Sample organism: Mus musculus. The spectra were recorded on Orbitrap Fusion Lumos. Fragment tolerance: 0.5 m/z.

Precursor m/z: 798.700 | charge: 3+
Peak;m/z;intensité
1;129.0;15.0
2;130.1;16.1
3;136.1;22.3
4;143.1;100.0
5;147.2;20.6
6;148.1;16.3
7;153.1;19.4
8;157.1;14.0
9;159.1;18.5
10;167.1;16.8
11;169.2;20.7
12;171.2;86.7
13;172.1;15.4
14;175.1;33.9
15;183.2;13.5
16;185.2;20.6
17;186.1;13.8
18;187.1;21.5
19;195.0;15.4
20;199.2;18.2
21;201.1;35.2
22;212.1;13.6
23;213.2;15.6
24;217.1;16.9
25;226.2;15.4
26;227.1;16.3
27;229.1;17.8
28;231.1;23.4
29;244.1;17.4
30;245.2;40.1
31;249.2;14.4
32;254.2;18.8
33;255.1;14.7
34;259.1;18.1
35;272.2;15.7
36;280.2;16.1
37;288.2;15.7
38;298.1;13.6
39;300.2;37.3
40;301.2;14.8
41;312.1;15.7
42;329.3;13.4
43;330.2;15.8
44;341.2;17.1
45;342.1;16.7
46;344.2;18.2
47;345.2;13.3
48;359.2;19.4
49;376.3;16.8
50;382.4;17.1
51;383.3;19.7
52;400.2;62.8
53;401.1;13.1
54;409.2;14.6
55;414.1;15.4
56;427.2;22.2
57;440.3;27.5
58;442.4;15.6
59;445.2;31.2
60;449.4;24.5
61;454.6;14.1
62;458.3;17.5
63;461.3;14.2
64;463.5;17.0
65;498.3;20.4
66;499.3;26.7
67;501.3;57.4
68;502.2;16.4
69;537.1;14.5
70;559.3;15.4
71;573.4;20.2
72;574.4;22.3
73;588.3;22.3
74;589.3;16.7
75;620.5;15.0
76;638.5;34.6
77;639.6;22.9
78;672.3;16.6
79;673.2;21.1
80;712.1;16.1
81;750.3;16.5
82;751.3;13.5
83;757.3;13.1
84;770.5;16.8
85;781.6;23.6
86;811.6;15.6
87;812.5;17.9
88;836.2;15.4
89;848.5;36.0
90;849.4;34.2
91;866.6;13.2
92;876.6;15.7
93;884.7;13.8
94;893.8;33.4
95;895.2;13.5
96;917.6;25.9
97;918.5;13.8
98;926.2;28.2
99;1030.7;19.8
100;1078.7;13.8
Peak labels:
* 143.1 = a2
* 153.1 = b2-H2O
* 157.1 = y1-H2O
* 171.2 = b2
* 175.1 = y1
* 201.1 = y3²⁺
* 272.2 = a3
* 300.2 = b3
* 383.3 = y3-NH3
* 400.2 = y3
* 401.1 = y3 13C
* 501.3 = y4
* 502.2 = y4 13C
* 638.5 = y10²⁺ or y5
* 848.5 = y7
* 926.2 = y15²⁺
* 1030.7 = y9-H3PO4
Rank 1: GLEFPMTDLDM[Oxidation]LS[Phospho]PIHTPQR, probability 85%; GLEFPM[Oxidation]TDLDMLS[Phospho]PIHTPQR, probability 15%
The site of the modification is ambiguous.
Formula: C101H161N26O35PS2; Bond coverage: 7 of 19; Species: Mus musculus; Measured neutral mass: 2393.078 Da; Order not fixed by the main ion series: G1-L2, F4-P5, M6-S13, P14-H16, P18-Q19